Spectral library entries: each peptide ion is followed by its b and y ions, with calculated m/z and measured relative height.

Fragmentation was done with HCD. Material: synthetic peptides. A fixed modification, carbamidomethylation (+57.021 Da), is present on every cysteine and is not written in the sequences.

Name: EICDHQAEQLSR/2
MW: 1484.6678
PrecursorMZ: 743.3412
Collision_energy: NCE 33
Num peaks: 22
175.119 24 y1
243.134 7 b2
262.151 21 y2
375.235 14 y3
403.165 5 b3
484.749 60 y8²⁺
503.294 31 y4
542.263 14 y9²⁺
622.278 100 y10²⁺
632.336 29 y5
655.250 14 b5
678.820 17 y11²⁺
703.373 90 y6
783.309 19 b6
831.432 76 y7
854.346 7 b7
968.491 43 y8
983.389 7 b8
1083.518 36 y9
1111.447 7 b9
1224.531 2 b10
1243.548 33 y10

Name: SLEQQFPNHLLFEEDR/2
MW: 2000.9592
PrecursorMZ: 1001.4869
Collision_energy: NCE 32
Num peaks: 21
175.119 17 y1
201.123 17 b2
290.146 12 y2
330.166 10 b3
419.188 10 y3
458.225 9 b4
548.231 8 y4
586.283 9 b5
635.315 5 y10²⁺
695.299 18 y5
708.849 7 y11²⁺
808.384 24 y6
901.429 4 y14²⁺
921.468 19 y7
1058.526 10 y8
1172.569 4 y9
1194.590 6 b10
1269.622 100 y10
1307.674 4 b11
1416.691 23 y11
1544.749 3 y12

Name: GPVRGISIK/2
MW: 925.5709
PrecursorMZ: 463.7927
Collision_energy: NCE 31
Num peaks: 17
147.113 100 y1
155.081 6 b2
254.150 2 b3
260.197 16 y2
290.682 1 b6²⁺
334.198 6 b7²⁺
347.229 12 y3
390.740 1 b8²⁺
410.251 8 b4
435.282 6 y8²⁺
467.272 3 b5
517.334 5 y5
580.357 18 b6
667.389 74 b7
673.436 3 y6
772.504 4 y7
780.473 66 b8

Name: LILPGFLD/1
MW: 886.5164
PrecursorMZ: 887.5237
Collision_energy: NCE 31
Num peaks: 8
227.175 21 b2
247.129 7 y2
340.259 3 b3
394.197 4 y3
451.219 2 y4
548.271 100 y5
641.402 6 b6
661.356 19 y6

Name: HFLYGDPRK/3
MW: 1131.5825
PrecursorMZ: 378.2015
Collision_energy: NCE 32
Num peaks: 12
147.113 7 y1
200.637 66 y3²⁺
285.135 59 b2
303.214 13 y2
368.193 2 y6²⁺
398.219 34 b3
400.267 100 y3
561.282 4 b4
572.315 4 y5
618.303 4 b5
733.330 3 b6
735.378 4 y6

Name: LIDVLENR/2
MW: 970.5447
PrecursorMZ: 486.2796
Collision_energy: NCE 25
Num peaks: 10
227.175 26 b2
289.162 5 y2
342.202 16 b3
418.204 10 y3
429.738 2 y7²⁺
441.271 4 b4
531.289 22 y4
630.357 13 y5
745.384 100 y6
858.468 6 y7

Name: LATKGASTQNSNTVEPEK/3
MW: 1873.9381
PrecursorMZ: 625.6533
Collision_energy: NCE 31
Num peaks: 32
147.113 13 y1
185.128 26 b2
276.155 5 y2
286.176 4 b3
365.708 4 b8²⁺
373.208 100 y3
414.271 2 b4
429.738 4 b9²⁺
471.293 2 b5
486.759 8 b10²⁺
502.251 25 y4
509.246 2 y9²⁺
530.275 9 b11²⁺
542.330 13 b6
587.297 1 b12²⁺
601.319 26 y5
629.362 9 b7
637.820 6 b13²⁺
702.367 30 y6
730.409 13 b8
795.392 2 y15²⁺
800.402 3 b16²⁺
816.410 35 y7
845.916 8 y16²⁺
858.468 16 b9
864.924 4 b17²⁺
881.434 4 y17²⁺
903.442 28 y8
972.511 6 b10
1017.485 33 y9
1059.543 2 b11
1145.543 1 y10

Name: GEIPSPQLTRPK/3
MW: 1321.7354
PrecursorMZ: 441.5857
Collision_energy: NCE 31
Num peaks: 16
147.113 1 y1
187.071 27 b2
244.166 7 y2
300.155 3 b3
371.732 2 y6²⁺
400.267 2 y3
420.259 100 y7²⁺
463.775 17 y8²⁺
501.314 12 y4
512.301 32 y9²⁺
568.843 8 y10²⁺
614.398 23 y5
742.457 11 y6
839.510 26 y7
926.542 9 y8
1023.595 1 y9

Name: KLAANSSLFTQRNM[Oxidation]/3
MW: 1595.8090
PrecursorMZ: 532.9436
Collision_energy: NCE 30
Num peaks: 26
166.053 12 y1
242.186 3 b2
249.655 2 b5²⁺
280.096 7 y2
282.632 2 y4²⁺
293.171 2 b6²⁺
313.223 3 b3
333.155 16 y5²⁺
336.687 3 b7²⁺
393.229 1 b8²⁺
406.690 15 y6²⁺
436.197 22 y3
463.232 2 y7²⁺
498.303 6 b5
517.287 4 b10²⁺
564.256 52 y4
585.336 11 b6
659.367 9 b12²⁺
665.304 100 y5
672.367 49 b7
716.389 6 b13²⁺
785.452 63 b8
812.372 65 y6
925.456 9 y7
932.520 12 b9
1033.568 1 b10

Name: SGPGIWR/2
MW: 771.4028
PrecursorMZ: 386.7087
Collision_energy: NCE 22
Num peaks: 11
145.061 4 b2
175.119 1 y1
299.135 1 b4
314.682 100 y5²⁺
343.193 9 y6²⁺
361.198 7 y2
412.219 1 b5
474.282 4 y3
531.304 14 y4
628.357 11 y5
685.378 2 y6

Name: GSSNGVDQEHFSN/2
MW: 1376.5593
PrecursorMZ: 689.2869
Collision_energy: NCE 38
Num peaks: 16
133.061 69 y1
145.061 48 b2
220.093 33 y2
232.093 3 b3
346.136 12 b4
403.157 14 b5
502.226 3 b6
504.220 100 y4
617.253 3 b7
633.263 27 y5
761.321 19 y6
876.348 83 y7
975.417 16 y8
1011.413 3 b10
1032.438 32 y9
1146.481 5 y10

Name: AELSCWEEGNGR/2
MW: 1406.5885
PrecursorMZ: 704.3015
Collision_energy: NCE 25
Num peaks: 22
175.119 4 y1
201.087 82 b2
232.140 12 y2
314.171 33 b3
346.183 7 y3
401.203 21 b4
403.205 38 y4
504.204 29 y8²⁺
532.247 44 y5
547.720 13 y9²⁺
561.234 9 b5
604.262 58 y10²⁺
661.290 67 y6
668.783 4 y11²⁺
747.313 6 b6
847.369 76 y7
876.356 5 b7
1005.398 4 b8
1007.400 58 y8
1094.432 100 y9
1176.463 2 b10
1207.516 27 y10